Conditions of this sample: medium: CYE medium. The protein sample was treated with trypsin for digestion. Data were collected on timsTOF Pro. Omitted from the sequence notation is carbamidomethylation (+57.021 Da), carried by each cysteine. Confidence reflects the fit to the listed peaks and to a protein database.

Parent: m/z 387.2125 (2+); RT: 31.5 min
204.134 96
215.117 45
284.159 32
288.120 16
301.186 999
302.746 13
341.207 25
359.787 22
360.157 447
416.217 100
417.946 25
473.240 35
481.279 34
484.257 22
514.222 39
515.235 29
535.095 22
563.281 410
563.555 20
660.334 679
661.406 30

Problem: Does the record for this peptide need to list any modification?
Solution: None to report.

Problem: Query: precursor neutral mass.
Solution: Computed: 772.410 Da. Method: (m/z − 1.00728) × 2.

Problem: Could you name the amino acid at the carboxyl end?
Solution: That is lysine (K).

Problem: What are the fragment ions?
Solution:
301.186 y3
660.334 y6
360.157 internal PFD
563.281 y5
416.217 y4
204.134 y2
473.240 b4
284.159 y3-NH3

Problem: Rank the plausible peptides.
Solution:
* IPFDPGK	0.99

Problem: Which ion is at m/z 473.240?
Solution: It is b4 at m/z 473.240: the first 4 residues (IPFD), charge 1+.

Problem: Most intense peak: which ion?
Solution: Ion: y3. m/z: 301.186. Corresponds to the last 3 residues (PGK), charge 1+.